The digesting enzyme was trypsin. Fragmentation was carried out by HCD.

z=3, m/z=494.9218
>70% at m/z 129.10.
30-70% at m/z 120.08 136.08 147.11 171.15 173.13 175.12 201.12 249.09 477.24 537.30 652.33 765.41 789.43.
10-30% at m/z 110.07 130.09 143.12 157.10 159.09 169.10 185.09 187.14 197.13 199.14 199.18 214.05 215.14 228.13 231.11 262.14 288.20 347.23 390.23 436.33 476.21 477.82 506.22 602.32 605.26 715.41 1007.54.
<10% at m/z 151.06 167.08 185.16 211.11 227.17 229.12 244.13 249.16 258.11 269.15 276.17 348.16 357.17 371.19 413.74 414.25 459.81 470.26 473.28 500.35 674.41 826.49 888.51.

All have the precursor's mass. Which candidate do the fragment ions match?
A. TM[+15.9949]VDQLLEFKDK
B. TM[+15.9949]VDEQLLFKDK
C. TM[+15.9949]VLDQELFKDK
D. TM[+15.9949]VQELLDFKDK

The answer is D.

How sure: almost certain, 99%
Peak assignments:
  147.11 y1
  262.14 y2
  390.23 y3
  537.30 y4
  269.15 y4++
  652.33 y5
  765.41 y6
  1007.54 y8
  249.09 b2
  348.16 b3
  476.21 b4
  605.26 b5
  129.10 y1-H2O
  130.09 y1-NH3
  244.13 y2-H2O
  185.09 b2-CH4SO
  357.17 VQE internal
  371.19 QEL internal
  470.26 VQEL internal
  506.22 DFKD internal
  120.08 Imm-F